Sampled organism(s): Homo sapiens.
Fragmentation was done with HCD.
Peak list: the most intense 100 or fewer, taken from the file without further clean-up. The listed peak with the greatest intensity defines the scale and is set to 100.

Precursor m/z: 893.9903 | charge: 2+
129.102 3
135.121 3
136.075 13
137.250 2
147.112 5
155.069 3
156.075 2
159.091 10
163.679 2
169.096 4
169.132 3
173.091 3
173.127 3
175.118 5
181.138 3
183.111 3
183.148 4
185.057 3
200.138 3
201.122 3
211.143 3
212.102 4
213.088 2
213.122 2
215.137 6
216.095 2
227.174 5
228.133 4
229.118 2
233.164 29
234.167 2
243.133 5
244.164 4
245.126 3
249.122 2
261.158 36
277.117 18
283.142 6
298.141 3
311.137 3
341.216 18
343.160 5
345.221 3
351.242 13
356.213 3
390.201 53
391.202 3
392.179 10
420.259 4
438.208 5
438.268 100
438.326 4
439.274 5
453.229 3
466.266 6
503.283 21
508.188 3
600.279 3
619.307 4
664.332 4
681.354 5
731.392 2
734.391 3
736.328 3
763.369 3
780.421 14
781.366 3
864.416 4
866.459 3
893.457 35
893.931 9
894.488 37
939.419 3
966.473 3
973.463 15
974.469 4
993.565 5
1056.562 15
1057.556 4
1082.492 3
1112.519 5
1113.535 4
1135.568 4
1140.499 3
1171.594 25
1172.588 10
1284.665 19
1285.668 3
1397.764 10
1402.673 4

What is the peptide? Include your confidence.
IFELLDYIVNEPPPK
Est. probability: 0.90

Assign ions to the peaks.
| m/z | ion |
|---|---|
| 129.102 | y1-H2O |
| 136.075 | immonium Y |
| 147.112 | y1 |
| 201.122 | int(LD-CO) |
| 215.137 | int(EL-CO) |
| 227.174 | int(LL) |
| 229.118 | int(LD) |
| 233.164 | a2 |
| 234.167 | a2 iso1 |
| 243.133 | int(EL) |
| 244.164 | y2 |
| 249.122 | int(FE-CO) |
| 261.158 | b2 |
| 277.117 | int(FE) |
| 341.216 | y3 |
| 343.160 | int(VNE) |
| 356.213 | int(ELL) |
| 390.201 | b3 |
| 391.202 | b3 iso1 |
| 392.179 | int(LDY) |
| 420.259 | y4-H2O |
| 438.268 | y4 |
| 439.274 | y4 iso1 |
| 503.283 | b4 |
| 664.332 | y6-NH3 |
| 681.354 | y6 |
| 731.392 | b6 |
| 780.421 | y7 |
| 1056.562 | y9 |
| 1171.594 | y10 |
| 1172.588 | y10 iso1 |
| 1284.665 | y11 |
| 1285.668 | y11 iso1 |
| 1397.764 | y12 |